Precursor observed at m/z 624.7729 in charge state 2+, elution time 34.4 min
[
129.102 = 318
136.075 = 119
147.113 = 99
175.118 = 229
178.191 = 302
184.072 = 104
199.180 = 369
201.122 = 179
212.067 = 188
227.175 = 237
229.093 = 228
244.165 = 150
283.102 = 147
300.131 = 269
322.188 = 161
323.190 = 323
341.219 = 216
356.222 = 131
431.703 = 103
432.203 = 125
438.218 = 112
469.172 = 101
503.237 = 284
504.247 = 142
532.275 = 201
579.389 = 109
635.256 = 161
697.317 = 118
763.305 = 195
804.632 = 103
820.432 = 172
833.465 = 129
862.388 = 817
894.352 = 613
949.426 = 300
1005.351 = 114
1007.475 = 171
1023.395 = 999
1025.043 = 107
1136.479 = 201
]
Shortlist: {"NNASPFDAPC[+57.0215]R": "99%"}
Modifications: carbamidomethylation on C10; Molecular formula: C51H77N17O18S; Calculated monoisotopic mass: 1247.5353 Da; Share of listed intensity explained: 29%; Bonds covered: 6 of 10; Protein match: Transmembrane 9 superfamily member 1 (TM9SF1, O15321); Protein's organism: Homo sapiens; Observed mass: 1247.531 Da; Order taken from the database: P5-D7, P9-C10
Peak assignments: 175.12 is y1+, 212.07 is b2-NH3+, 229.09 is b2+, 283.10 is b3-NH3+, 300.13 is b3+, 431.70 is y7++, 432.20 is y3+, 503.24 is y4+, 862.39 is y7+, 949.43 is y8+

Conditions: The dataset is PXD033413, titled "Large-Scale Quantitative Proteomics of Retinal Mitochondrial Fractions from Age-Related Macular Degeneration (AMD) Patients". Sampled organism(s): Homo sapiens. Conditions of this sample: material: retinal pigment epithelium, organelle-enriched fraction; clinical group: no AMD (Minnesota Grading System stage 1). Protein digestion was performed with trypsin. The instrument used was Orbitrap Fusion Lumos.